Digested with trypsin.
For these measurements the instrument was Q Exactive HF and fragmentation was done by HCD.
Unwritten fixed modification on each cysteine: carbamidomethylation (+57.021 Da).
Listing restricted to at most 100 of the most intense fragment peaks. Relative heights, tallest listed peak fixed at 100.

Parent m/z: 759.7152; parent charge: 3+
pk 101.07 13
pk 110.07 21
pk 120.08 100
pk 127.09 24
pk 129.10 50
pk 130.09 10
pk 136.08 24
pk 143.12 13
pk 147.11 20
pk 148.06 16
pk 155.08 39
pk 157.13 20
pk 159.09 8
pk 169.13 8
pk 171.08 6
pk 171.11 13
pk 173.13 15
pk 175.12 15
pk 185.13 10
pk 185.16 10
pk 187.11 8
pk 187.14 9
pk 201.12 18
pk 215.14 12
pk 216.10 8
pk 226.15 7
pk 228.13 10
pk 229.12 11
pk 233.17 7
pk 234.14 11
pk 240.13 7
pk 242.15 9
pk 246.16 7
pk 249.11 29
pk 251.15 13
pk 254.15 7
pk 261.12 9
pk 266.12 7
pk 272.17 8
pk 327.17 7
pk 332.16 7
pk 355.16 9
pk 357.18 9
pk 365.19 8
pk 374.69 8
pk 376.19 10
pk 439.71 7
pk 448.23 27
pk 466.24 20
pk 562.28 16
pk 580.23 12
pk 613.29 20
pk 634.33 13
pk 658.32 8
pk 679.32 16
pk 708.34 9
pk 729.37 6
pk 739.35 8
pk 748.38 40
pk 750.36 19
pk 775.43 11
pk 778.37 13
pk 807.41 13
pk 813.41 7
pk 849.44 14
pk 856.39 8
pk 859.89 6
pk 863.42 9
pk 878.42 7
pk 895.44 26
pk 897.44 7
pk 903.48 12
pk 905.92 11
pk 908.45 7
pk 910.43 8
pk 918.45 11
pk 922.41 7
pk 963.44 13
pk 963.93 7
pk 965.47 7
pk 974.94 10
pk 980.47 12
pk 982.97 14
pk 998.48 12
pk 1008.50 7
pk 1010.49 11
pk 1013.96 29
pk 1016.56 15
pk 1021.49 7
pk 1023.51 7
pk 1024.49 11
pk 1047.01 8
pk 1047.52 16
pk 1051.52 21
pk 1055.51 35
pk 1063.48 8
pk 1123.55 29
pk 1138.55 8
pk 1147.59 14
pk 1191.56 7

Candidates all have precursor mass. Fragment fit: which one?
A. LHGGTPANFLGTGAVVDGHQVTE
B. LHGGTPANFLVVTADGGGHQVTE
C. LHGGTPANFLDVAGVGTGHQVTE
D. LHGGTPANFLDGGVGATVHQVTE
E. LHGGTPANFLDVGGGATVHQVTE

Candidate E.

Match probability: 99%
Peak assignments: imm(Q) = 101.07, imm(H) = 110.07, imm(F) = 120.08, y1 = 148.06, int GGT = 216.10, y2 = 249.11, b2 = 251.15, int GTPA = 327.17, b4 = 365.19, b8++ = 374.69, int FLD = 376.19, b9-NH3++ = 439.71, b9++ = 448.23, b5 = 466.24, b11++ = 562.28, y5 = 613.29, b7 = 634.33, int PANFLD = 658.32, b8 = 748.38, y7 = 813.41, b9-NH3 = 878.42, b9 = 895.44, y18-H2O++ = 897.44, b20++ = 965.47, y10-H2O = 980.47, y10 = 998.48, y11 = 1055.51, b11 = 1123.55